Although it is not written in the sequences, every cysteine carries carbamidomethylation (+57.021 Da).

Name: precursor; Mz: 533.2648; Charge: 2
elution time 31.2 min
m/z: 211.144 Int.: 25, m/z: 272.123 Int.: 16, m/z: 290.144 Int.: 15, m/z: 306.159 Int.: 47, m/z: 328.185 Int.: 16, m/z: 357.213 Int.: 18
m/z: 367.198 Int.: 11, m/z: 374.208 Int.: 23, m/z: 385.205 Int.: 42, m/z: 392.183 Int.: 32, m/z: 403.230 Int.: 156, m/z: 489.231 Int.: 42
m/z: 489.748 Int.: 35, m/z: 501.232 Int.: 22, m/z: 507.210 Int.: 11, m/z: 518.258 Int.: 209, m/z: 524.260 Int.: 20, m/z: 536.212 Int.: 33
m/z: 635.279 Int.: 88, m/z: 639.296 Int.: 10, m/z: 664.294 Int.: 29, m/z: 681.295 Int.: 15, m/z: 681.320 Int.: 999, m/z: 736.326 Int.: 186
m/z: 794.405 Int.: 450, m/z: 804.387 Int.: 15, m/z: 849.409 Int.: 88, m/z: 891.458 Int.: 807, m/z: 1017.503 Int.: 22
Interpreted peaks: y(2) +DR 290.144 | y(3) +L 403.230 | y(4) +D 518.258 | y(5) +Y 681.320 | y(6) +L 794.405 | y(7) +P 891.458 | y(8) 2+ +S 489.748 | b(3) +SSP 272.123 | b(4) +L 385.205 | y(4)-NH3 501.232 | y(5)-NH3 664.294 | b(4)-H2O 367.198 | a(4) 357.213 | p-H2O 2+ 524.260 | int PL 211.144 | int PLY 374.208 | int LYD 392.183 | int PLYD 489.231 | int YDLD 507.210
Likeliest peptide: SSPLYDLDR
Estimated probability: 0.99
Competing matches: -
Mods: none
Calculated mass: 1064.5138 Da
Precursor mass error: +1.1 ppm
Share of listed intensity explained: 85%
Protein: TonB-dependent receptor (CCNA_02048, A0A0H3C9P0)
Residues: 134-142
Protein's organism: Caulobacter vibrioides
Measured neutral mass: 1064.515 Da
Residues the ladder does not order: D8-R9
Probable co-eluting peptide: DVITVDDMR/2 at m/z 532.26, with y(2) 306.159 | b(3) 328.185 | y(4) 536.212 | y(5) 635.279 | y(6) 736.326 | y(7) 849.409

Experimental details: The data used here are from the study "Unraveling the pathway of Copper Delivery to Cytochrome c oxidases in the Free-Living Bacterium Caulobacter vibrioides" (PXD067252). The sample under study is from Caulobacter vibrioides NA1000. The protease here was trypsin. Instrument | timsTOF Pro.